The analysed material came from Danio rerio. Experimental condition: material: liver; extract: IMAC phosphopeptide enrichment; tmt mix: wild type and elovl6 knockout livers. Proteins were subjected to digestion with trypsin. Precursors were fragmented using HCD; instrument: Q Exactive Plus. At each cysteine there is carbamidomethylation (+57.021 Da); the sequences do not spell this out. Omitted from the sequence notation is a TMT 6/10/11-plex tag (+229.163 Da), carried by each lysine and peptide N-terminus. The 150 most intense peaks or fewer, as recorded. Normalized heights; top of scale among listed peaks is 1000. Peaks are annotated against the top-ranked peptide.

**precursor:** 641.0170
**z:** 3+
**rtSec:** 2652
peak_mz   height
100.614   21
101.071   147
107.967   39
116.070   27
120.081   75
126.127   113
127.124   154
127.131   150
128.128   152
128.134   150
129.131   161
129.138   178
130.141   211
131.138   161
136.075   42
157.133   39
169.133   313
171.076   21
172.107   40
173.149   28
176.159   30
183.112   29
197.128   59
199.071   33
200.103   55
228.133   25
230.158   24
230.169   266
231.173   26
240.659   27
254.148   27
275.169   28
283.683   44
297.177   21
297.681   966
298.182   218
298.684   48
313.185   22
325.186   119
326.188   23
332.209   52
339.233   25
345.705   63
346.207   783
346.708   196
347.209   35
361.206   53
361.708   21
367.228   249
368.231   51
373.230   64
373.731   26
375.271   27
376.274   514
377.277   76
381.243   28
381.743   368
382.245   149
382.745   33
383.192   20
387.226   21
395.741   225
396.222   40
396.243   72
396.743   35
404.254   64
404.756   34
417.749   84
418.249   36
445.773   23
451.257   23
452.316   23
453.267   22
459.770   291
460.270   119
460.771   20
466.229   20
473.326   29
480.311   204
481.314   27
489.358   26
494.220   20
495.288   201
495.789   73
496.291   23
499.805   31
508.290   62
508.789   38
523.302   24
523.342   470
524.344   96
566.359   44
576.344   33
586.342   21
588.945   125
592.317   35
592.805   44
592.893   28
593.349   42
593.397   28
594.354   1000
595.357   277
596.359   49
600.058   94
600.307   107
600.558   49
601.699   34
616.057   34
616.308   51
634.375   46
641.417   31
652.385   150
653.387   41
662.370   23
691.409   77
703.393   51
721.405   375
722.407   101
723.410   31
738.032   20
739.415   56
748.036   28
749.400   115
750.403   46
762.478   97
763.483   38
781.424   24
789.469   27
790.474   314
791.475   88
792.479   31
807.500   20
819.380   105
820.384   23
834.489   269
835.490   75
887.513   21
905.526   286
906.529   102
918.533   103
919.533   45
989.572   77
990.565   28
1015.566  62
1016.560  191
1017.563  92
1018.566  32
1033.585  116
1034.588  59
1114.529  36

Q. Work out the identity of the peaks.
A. y1 = 376.27; y2 = 523.34; y3 = 652.39; y4 = 819.38; b1 = 367.23; b2 = 480.31; b2^2 = 240.66; b3 = 594.35; b3^2 = 297.68; b4 = 691.41; b4^2 = 346.21; b5 = 790.47; b5^2 = 395.74; b6 = 918.53; b6^2 = 459.77; b7 = 989.57; b7^2 = 495.29; y3-18 = 634.38; y4-98 = 721.41; y4-98^2 = 361.21; y5-98 = 834.49; y5-98^2 = 417.75; y6-98 = 905.53; y6-98^2 = 453.27; y7-98 = 1033.59; y7-17 = 1114.53; b3-18 = 576.34; b5-17^2 = 387.23; b6-17^2 = 451.26; b9-98^2 = 586.34; a1 = 339.23; a2 = 452.32; a3 = 566.36; a5 = 762.48; internal-PV-28 = 169.13; internal-QA-28 = 172.11; internal-PV = 197.13; internal-QA = 200.10; internal-IN = 228.13; internal-QAL = 313.19; internal-INP = 325.19; internal-PVQA = 396.22; imm Q = 101.07; imm F = 120.08; whole tag = 230.17; tag reporter = 126.13; tag reporter = 127.12; tag reporter = 127.13; tag reporter = 128.13; tag reporter = 128.13; tag reporter = 129.13; tag reporter = 129.14; tag reporter = 130.14; tag reporter = 131.14; whole tag isotope = 231.17; b3^2 isotope = 298.18; b3^2 2nd isotope = 298.68; internal-INP isotope = 326.19; b4^2 isotope = 346.71; b4^2 2nd isotope = 347.21; y4-98^2 isotope = 361.71; b1 isotope = 368.23; y1 isotope = 377.28; b5^2 isotope = 396.24; b5^2 2nd isotope = 396.74; y5-98^2 isotope = 418.25; b6^2 isotope = 460.27; b6^2 2nd isotope = 460.77; b2 isotope = 481.31; b7^2 isotope = 495.79; b7^2 2nd isotope = 496.29; y2 isotope = 524.34; b3 isotope = 595.36; b3 2nd isotope = 596.36; y3 isotope = 653.39; y4-98 isotope = 722.41; y4-98 2nd isotope = 723.41; a5 isotope = 763.48; b5 isotope = 791.48; b5 2nd isotope = 792.48; y4 isotope = 820.38; y5-98 isotope = 835.49; y6-98 isotope = 906.53; b6 isotope = 919.53; y7-98 isotope = 1034.59

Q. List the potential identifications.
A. HINPVQALS[Phospho]EFK
Confidence: confident
Other possibilities: none in contention

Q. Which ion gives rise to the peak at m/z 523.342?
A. The m/z 523.342 peak is y2, meaning the last 2 residues (FK), charge 1+.

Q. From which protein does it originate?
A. Catenin alpha-1 (ctnna1, Q9PVF8), residues 891 to 902.